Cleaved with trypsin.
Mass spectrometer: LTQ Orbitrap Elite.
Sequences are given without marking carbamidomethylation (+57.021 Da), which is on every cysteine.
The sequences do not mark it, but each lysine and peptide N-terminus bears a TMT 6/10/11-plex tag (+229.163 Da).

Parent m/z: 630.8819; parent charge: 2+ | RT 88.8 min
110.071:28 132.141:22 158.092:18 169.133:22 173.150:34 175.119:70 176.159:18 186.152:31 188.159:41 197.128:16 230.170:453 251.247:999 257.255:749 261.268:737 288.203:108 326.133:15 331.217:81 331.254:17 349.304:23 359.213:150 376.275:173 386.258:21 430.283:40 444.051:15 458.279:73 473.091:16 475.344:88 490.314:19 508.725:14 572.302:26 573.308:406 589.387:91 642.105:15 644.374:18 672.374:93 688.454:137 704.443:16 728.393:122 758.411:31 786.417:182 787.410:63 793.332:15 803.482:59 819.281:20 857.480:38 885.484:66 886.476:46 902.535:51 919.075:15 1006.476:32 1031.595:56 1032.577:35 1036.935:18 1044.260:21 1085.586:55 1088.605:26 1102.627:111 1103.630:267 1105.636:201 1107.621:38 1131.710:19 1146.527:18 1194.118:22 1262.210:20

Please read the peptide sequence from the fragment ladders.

The 2+ precursor ion, m/z 630.8819, has neutral mass 1259.749 Da.

Start at 19.018 (water plus a proton) and follow the y series from the C-terminus:
y1 376.275: +357.257 = K(+229.16)
y2 475.344: +99.069 = V
y3 589.387: +114.043 = N
y4 688.454: +99.067 = V
y5 803.482: +115.028 = D
Gap between the last y ion and the whole peptide (MH+): 457.27 = maybe D + L/I, or E + V, or M + P, after taking off the terminal +229.16; order not shown

b ions, from the N-terminus, starting at a proton (1.007):
b1 359.213: +358.206 = E with the terminal +229.16
b2 458.279: +99.066 = V
b3 573.308: +115.029 = D
b4 672.374: +99.066 = V
b5 786.417: +114.043 = N
b6 885.484: +99.067 = V
Delta (MH+ - H2O - last b): 357.26 = K(+229.16)

matched_peptide = EVDVNVK; calculated_mass = 1259.749 Da.

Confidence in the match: 99%
Labelled peaks:
230.170 → tag ion
331.217 → a1
359.213 → b1
376.275 → y1
430.283 → a2
458.279 → b2
475.344 → y2
573.308 → b3
589.387 → y3
672.374 → b4
688.454 → y4
786.417 → b5
803.482 → y5
885.484 → b6